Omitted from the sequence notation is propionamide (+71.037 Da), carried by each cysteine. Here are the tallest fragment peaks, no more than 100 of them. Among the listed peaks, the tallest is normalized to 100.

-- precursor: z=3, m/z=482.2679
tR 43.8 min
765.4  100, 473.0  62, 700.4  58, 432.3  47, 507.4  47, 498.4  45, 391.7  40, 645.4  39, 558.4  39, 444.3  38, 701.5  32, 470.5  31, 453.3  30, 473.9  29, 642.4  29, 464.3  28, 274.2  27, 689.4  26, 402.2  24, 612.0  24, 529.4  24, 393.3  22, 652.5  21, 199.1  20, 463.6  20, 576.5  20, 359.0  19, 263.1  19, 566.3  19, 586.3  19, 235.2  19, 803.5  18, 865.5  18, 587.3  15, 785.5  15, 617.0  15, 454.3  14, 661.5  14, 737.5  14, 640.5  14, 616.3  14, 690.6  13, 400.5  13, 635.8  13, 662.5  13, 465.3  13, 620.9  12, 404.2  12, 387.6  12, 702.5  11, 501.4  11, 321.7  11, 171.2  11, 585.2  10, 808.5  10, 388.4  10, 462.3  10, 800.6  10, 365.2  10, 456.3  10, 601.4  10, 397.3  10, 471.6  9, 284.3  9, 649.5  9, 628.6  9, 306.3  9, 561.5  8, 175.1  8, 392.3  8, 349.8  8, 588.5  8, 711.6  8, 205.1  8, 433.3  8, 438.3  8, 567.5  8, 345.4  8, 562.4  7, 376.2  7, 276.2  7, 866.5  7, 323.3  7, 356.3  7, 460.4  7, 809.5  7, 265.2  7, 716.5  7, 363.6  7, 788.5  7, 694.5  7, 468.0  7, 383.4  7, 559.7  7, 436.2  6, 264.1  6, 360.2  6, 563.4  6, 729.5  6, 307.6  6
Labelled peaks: 175.1 -> y1; 274.2 -> y2; 501.4 -> y4; 558.4 -> y5; 645.4 -> y6; 323.3 -> y6(2+); 716.5 -> y7; 359.0 -> y7(2+); 803.5 -> y8; 402.2 -> y8(2+); 507.4 -> y10(2+); 620.9 -> y13(2+); 649.5 -> y14(2+); 205.1 -> b2; 276.2 -> b3; 432.3 -> b5; 529.4 -> b6; 642.4 -> b7; 729.5 -> b8; 800.6 -> b9; 444.3 -> b10(2+); 473.0 -> b11(2+); 356.3 -> b8-18(2+); 433.3 -> b5+i
Assignment: FGAGVPISASGNIVR, very strong, 99%
Chemical formula: C64H105N19O19; Backbone bonds with an ion: 12 of 14; Order not shown by the fragments: G4-V5, N12-I13

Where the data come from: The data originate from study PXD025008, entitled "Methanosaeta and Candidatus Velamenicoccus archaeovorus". Sample conditions: run type: fraction series; organism: Methanosaeta and Candidatus Velamenicoccus archaeovorus (enrichment culture); material: cells; medium: methanogenic medium with limonene as carbon source; fraction: gel slice 02. Protease used: trypsin. The peptide ions were fragmented by CID; the mass spectrometer was LTQ Orbitrap Velos. Expect fragment mass errors of up to 0.5 m/z.